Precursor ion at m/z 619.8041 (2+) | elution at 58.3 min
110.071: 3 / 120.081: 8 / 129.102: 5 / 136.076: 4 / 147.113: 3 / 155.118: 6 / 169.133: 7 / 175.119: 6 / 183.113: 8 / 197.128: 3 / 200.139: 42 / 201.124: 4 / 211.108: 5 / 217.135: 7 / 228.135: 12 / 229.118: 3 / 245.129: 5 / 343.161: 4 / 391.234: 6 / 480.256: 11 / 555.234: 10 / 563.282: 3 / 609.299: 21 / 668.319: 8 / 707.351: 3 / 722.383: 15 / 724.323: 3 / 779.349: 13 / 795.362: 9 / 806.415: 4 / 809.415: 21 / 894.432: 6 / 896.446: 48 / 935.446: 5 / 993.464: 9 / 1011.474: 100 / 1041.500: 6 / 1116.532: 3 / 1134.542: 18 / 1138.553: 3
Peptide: NLDSSIESFAR, 99%
Mods: none; Formula: C52H83N15O20; Calculated mass: 1237.5939 Da; Share of listed intensity explained: 67%; Order not fixed by the main ion series: N1-L2, S8-A10
Ions assigned:
120.081  F immonium
175.119  y1
183.113  int. SI-H2O
200.139  a2
201.124  int. SI
211.108  b2-NH3
228.135  b2
229.118  int. LD
343.161  b3
480.256  y4
609.299  y5
722.383  y6
809.415  y7
896.446  y8
1011.474  y9

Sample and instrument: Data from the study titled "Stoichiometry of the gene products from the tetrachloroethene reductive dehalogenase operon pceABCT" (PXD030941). Protease: trypsin. For these measurements the instrument was Orbitrap Exploris 480.